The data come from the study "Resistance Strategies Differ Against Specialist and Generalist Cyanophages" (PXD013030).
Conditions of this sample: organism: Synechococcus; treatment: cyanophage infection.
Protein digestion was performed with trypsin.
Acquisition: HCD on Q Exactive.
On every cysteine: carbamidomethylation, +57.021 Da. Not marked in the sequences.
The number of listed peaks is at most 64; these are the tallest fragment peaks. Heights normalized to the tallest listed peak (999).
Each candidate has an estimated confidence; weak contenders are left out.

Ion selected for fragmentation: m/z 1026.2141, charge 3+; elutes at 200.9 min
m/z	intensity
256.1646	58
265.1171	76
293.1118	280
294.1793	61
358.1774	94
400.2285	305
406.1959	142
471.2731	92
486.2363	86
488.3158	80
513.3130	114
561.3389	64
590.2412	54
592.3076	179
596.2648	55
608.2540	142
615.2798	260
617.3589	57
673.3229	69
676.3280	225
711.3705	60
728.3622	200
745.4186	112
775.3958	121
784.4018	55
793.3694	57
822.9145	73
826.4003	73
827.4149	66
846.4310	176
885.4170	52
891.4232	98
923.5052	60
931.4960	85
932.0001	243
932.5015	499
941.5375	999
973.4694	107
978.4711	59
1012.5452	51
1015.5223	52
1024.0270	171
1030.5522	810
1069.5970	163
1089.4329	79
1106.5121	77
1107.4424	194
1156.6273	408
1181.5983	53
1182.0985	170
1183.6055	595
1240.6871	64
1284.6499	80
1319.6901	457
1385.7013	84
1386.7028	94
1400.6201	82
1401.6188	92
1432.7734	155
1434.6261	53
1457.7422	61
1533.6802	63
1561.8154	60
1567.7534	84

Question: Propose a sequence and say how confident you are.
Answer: IAAVGKDEFVPLM[+15.9949]QEIYSQPVQESLIR [good]

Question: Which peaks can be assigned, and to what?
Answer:
  256.1646 b3
  358.1774 int(PLM[+15.9949])
  406.1959 int(EIY)
  471.2731 y8 2+
  486.2363 int(PLM[+15.9949]Q)
  488.3158 y4
  615.2798 int(PLM[+15.9949]QE)
  617.3589 y5
  728.3622 int(PLM[+15.9949]QEI)
  745.4186 y6
  822.9145 b15 2+
  941.5375 y8
  1012.5452 b10-H2O
  1024.0270 y17 2+
  1030.5522 b10
  1069.5970 y9
  1156.6273 y10
  1240.6871 b12
  1319.6901 y11
  1432.7734 y12
  1561.8154 y13

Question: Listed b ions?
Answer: b3, b10, b12 and b15.

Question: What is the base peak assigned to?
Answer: m/z 941.5375, ion y8, the last 8 residues (PVQESLIR), charge 1+.